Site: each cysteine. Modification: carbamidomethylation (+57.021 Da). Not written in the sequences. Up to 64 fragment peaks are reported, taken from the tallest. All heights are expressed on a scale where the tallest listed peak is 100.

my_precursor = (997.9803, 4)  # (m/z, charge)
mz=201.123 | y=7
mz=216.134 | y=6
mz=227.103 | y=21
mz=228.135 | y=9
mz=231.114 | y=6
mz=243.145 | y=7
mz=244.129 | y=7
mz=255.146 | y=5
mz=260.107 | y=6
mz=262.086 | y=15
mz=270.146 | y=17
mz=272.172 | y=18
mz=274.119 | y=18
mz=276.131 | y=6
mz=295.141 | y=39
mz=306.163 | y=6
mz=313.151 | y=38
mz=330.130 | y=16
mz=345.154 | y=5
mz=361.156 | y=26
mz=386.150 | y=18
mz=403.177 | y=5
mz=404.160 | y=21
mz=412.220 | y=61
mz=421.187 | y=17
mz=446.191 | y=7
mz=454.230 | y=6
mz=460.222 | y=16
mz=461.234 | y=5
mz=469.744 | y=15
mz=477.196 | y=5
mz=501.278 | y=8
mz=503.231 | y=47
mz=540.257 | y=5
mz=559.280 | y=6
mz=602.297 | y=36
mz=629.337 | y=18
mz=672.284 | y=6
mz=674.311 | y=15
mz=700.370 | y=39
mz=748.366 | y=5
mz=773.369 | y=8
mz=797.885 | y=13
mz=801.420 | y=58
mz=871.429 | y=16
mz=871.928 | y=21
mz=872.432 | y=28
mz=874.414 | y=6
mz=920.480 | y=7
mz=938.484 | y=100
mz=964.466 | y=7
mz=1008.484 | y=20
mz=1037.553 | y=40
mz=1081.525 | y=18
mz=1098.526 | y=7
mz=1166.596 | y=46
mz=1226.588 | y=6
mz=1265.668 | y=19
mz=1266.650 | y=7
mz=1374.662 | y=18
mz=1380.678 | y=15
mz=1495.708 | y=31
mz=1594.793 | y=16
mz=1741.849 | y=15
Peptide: [+43.0058]-VTCVVVDISKDDPEVQFSWFVDDVEVHTAQTQPR (confidence 0.85)
PTMs: carbamylation on the N-terminus | Theoretical neutral mass: 3987.8949 Da | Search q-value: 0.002 | Neutral mass: 3987.892 Da
Peak identities: y2 (272.172); y4 (501.278); y5 (629.337); y6 (700.370); y7 (801.420); y8 (938.484); y8(2+) (469.744); y9 (1037.553); y10 (1166.596); y11 (1265.668); y12 (1380.678); y13 (1495.708); y13(2+) (748.366); y14 (1594.793); y14(2+) (797.885); y15 (1741.849); y15(2+) (871.429); y16(2+) (964.466); y18(2+) (1081.525); y22(3+) (872.432); b2 (244.129); b3 (404.160); b4 (503.231); b5 (602.297); b12 (1374.662); y2-NH3 (255.146); y5-H2O(2+) (306.163); y8-H2O (920.480); y8-NH3(2+) (461.234); b3-H2O (386.150); a2 (216.134); internal IS (201.123); internal PE (227.103); internal VQ (228.135); internal CV (260.107); internal TC (262.086); internal SW (274.119); internal VDD (330.130); internal TCV (361.156); internal FSW-H2O (403.177); internal FSW (421.187); internal SKDD (446.191); internal PEVQ (454.230); internal TCVV (460.222); internal FVDD (477.196); y15(2+) iso1 (871.928)

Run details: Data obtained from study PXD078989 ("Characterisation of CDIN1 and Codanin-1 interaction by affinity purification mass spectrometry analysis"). Source species: Homo sapiens. Digestion of the proteins employed trypsin. The measurements used Q Exactive as the mass spectrometer and HCD for fragmentation.